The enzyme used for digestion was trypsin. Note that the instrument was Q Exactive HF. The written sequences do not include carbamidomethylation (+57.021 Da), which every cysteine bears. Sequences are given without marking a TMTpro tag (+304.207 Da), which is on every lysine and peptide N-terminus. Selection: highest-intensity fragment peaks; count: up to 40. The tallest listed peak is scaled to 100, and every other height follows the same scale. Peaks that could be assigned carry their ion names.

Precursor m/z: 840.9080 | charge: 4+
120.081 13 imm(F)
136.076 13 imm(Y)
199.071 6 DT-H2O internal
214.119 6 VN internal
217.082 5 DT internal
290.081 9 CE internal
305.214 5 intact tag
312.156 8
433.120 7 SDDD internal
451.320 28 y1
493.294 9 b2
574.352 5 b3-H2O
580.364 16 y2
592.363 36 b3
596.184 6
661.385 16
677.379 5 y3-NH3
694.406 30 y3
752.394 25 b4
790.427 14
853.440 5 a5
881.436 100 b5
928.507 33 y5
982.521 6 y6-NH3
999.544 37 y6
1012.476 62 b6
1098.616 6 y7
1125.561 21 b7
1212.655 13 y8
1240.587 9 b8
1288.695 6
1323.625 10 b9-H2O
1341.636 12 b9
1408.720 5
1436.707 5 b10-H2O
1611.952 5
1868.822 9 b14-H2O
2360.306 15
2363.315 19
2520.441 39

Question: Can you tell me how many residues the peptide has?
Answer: It has 24 residues.

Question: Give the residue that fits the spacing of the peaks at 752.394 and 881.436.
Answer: Difference 129.042, in line with glutamate (E) (residue mass 129.043).

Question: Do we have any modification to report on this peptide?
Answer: No, there is none to report.

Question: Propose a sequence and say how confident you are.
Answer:
1. TSVCEMLDTLSDDDYVNVASFNEK	near certain

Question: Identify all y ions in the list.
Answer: y1, y2, y3, y5, y6, y7 and y8.

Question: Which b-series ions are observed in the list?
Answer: b2, b3, b4, b5, b6, b7, b8 and b9.

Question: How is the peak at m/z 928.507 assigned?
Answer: m/z 928.507: y5, the last 5 residues (SFNEK), charge 1+.

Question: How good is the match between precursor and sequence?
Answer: Compared with the calculated m/z (840.9081), the error amounts to -0.2 ppm.